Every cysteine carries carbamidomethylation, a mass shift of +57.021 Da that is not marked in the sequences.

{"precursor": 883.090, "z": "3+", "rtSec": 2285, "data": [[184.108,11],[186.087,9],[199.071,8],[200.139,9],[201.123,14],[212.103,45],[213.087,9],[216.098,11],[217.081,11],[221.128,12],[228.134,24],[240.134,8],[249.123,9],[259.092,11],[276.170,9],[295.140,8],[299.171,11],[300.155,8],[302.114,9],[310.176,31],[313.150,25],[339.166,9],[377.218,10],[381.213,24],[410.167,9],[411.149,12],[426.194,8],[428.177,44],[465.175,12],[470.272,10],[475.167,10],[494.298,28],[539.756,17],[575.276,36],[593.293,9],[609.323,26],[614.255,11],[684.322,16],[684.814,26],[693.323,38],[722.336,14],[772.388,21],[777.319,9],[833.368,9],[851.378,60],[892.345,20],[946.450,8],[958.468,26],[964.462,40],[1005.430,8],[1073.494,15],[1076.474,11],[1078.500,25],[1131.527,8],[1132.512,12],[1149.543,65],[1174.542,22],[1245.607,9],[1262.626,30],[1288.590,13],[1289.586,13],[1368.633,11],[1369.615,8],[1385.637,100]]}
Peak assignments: 1385.637 = y(11), 1149.543 = b(10), 851.378 = b(7), 212.103 = internal-PN, 428.177 = internal-PNTD, 964.462 = b(8), 693.323 = y(11)^2, 575.276 = b(10)^2, 310.176 = y(2), 1262.626 = b(11), 494.298 = y(4), 684.814 = y(11)-NH3^2, 609.323 = y(5), 958.468 = y(7), 313.150 = internal-PNT, 1078.500 = b(9), 381.213 = y(3), 228.134 = internal-IN, 1174.542 = y(9), 772.388 = y(6), 539.756 = b(9)^2, 684.322 = y(11)-H2O^2, 1073.494 = y(8), 722.336 = b(6), 1289.586 = y(10)+i, 1288.590 = y(10), 221.128 = internal-FT-CO, 1132.512 = b(10)-NH3, 465.175 = internal-DWY, 299.171 = internal-INA, 614.255 = internal-PNTDW, 259.092 = internal-EE, 216.098 = internal-NT, 184.108 = internal-PN-CO, 217.081 = internal-SE, 475.167 = internal-SEEE, 377.218 = b(3), 200.139 = internal-IN-CO, 186.087 = internal-NA, 833.368 = b(7)-H2O, 1245.607 = b(11)-NH3, 302.114 = internal-DW, 276.170 = b(2), 593.293 = b(5), 249.123 = internal-FT, 777.319 = internal-PNTDWY, 946.450 = b(8)-H2O, 300.155 = internal-DLA, 295.140 = internal-PNT-H2O, 199.071 = internal-SE-H2O, 426.194 = b(7)^2, 1131.527 = b(10)-H2O
Candidate sequences:
  KFTSEEEINALPNTDWYDLAYK [99%]
Modifications: none | Elemental formula: C121H175N27O40 | Theoretical neutral mass: 2646.2490 Da | Observed mass: 2646.248 Da

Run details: Proteins were digested with trypsin. MS2 spectra: HCD, acquired on Q Exactive.